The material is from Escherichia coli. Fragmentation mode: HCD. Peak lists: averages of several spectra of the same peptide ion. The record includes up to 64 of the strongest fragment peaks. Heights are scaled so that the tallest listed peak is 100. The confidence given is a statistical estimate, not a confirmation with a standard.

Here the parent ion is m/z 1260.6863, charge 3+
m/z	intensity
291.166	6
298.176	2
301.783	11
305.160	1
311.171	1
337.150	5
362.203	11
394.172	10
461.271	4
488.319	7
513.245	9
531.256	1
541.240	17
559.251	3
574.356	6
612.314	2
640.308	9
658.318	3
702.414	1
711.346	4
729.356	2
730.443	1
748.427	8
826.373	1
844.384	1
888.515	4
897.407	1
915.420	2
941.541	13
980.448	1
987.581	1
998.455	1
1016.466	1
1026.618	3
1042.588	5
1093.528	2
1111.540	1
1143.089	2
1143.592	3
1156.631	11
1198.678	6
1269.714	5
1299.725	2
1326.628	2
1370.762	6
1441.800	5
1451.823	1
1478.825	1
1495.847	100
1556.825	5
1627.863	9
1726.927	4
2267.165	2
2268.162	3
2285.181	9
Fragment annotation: 291.166 -> y3, 362.203 -> y4, 461.271 -> y5, 574.356 -> y6, 730.443 -> y8, 941.541 -> y10, 1042.588 -> y11, 1156.631 -> y12, 1269.714 -> y13, 1370.762 -> y14, 1441.800 -> y15, 1556.825 -> y16, 1627.863 -> y17, 1726.927 -> y18, 2285.181 -> y23, 1143.089 -> y23²⁺, 2267.165 -> y23-H2O, 2268.162 -> y23-NH3, 1143.592 -> y23²⁺ isotope
Shortlist:
1) QTHLINPHIILSKEPQGFVADATINTPNGVLVASGK (90%)
Mods: none | Calculated mass: 3779.0370 Da | Share of listed intensity explained: 32% | Bond coverage: 15 of 35 | Organism: Escherichia coli